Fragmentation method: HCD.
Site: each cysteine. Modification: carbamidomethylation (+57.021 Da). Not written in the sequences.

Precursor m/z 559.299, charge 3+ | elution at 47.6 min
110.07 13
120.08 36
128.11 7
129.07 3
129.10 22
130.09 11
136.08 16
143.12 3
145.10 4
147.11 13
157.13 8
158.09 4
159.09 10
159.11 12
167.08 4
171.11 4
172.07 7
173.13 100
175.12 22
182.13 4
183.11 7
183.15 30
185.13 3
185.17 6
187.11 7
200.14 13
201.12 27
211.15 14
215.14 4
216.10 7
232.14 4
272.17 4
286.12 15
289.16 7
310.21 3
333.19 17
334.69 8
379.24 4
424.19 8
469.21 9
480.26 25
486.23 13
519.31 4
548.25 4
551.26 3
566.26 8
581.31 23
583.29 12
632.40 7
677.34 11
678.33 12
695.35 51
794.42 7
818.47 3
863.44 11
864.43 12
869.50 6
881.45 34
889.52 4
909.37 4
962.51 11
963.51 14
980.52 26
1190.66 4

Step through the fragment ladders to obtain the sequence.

Precursor at m/z 559.299 and 3+, hence neutral mass 1674.875 Da.

Reading the y ions from the C-terminus, with water plus a proton (19.018) as the start:
y1 175.12: +156.10 = R
y2 232.14: +57.02 = G
y3 333.19: +101.05 = T
y4 480.26: +147.07 = F
y5 581.31: +101.05 = T
y6 695.35: +114.04 = N
y7 794.42: +99.07 = V
y8 881.45: +87.03 = S
y9 980.52: +99.07 = V
y11 1190.66: +210.14 = possibly L/I + P (order not shown)
How far from the last y ion to MH+? 485.22 = residues left unassigned

b ladder as read from the N-terminus, with a proton (1.007) as the base:
b2 201.12: +200.11 = possibly L/I + S, or T + V (order not shown)
b(n) 486.23: +285.11 = residues left unassigned
b(n) 583.29: +97.06 = P

Given the precursor mass, the b ion at 583.29 and the y ion at 980.52 break bonds that are 113.08 apart: L/I

Combined: [200.11][285.11]PLVSVNTFTGR. These steps give only the mass of each gap. L stands for leucine or isoleucine, which have the same mass.

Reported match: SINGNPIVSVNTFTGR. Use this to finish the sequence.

Gap 200.11 -> SI (200.116)
Gap 285.11 -> NGN (285.107)
Its calculated mass is 1674.869 Da, and the precursor gives 1674.875.

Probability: 99%
What each peak is:
120.08,imm(F)
158.09,y1-NH3
159.11,VS-CO internal
172.07,NG internal
173.13,a2
175.12,y1
183.11,b2-H2O
183.15,PI-CO internal
187.11,VS internal
201.12,b2
211.15,PI internal
216.10,NT internal
232.14,y2
286.12,NGN internal
310.21,PIV internal
333.19,y3
469.21,b5-NH3
480.26,y4
486.23,b5
566.26,b6-NH3
581.31,y5
583.29,b6
677.34,y6-H2O
678.33,y6-NH3
695.35,y6
794.42,y7
863.44,y8-H2O
864.43,y8-NH3
881.45,y8
962.51,y9-H2O
963.51,y9-H2O iso1
980.52,y9
1190.66,y11